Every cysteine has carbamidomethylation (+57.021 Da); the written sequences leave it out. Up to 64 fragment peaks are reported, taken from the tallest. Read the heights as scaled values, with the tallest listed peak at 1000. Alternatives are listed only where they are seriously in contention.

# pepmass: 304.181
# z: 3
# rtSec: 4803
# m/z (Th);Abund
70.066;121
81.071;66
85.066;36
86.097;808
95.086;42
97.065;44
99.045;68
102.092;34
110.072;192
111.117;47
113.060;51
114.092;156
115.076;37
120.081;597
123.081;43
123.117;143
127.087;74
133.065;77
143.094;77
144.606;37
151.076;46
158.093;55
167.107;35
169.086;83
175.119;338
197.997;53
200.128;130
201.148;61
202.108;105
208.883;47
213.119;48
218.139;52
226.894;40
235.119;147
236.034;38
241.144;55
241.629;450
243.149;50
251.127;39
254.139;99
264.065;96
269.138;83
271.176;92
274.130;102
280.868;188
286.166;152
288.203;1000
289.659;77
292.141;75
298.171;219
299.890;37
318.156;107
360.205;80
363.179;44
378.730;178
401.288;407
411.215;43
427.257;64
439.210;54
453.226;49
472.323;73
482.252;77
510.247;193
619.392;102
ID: RTHDLIR
Certainty: tentative, 45%
Lower-ranked matches: none
Annotation: y2 at 288.203, Imm-L/I at 86.097, y3 at 401.288, y1 at 175.119, b4 at 510.247, Imm-H at 110.072, y2-NH3 at 271.176, a4 at 482.252, y3(2+) at 201.148, y1-NH3 at 158.093, y2(2+) at 144.606

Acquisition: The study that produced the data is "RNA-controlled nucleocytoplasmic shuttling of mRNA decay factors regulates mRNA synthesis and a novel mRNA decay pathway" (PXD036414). The biological source of the sample is Saccharomyces cerevisiae. Enzyme: trypsin. Fragmentation was carried out by HCD, with Q Exactive as the instrument.